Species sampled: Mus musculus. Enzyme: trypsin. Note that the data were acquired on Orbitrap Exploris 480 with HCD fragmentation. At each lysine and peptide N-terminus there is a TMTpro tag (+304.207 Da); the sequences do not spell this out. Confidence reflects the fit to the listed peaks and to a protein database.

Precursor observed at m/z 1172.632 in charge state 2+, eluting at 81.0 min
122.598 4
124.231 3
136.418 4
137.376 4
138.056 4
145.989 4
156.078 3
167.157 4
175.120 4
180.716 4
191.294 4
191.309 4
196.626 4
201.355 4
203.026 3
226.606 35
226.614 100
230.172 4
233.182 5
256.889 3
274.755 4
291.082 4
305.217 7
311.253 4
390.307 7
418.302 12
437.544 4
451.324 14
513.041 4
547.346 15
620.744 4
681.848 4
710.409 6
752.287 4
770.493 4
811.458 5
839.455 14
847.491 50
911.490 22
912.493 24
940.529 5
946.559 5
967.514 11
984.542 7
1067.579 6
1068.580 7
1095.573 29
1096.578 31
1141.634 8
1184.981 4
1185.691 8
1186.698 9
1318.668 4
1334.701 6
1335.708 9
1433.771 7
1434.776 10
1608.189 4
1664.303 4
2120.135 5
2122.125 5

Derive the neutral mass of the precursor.
A neutral mass of 2343.249 Da follows from (m/z − 1.00728) × 2.

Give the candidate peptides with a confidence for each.
IEYEQQPAAVPSM[Oxidation]EK
How sure: 99%

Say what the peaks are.
y5-CH4SO at 847.491, b6+i at 1096.578, b6 at 1095.573, y5+i at 912.493, y5 at 911.490, b2 at 547.346, b4 at 839.455, y1 at 451.324, b1 at 418.302, b5 at 967.514, b10+i at 1434.776, b9+i at 1335.708, y9-CH4SO+i at 1186.698, y9-CH4SO at 1185.691, a6+i at 1068.580, b10 at 1433.771, tag ion at 305.217, a1 at 390.307, b3 at 710.409, b9 at 1334.701, a6 at 1067.579, y6-CH4SO at 946.559, a4 at 811.458

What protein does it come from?
SH3 and multiple ankyrin repeat domains protein 1 (Shank1, D3YZU1), residues 804 to 818.

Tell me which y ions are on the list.
y1 and y5.

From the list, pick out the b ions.
b1, b2, b3, b4, b5, b6, b9 and b10.

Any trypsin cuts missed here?
There are none.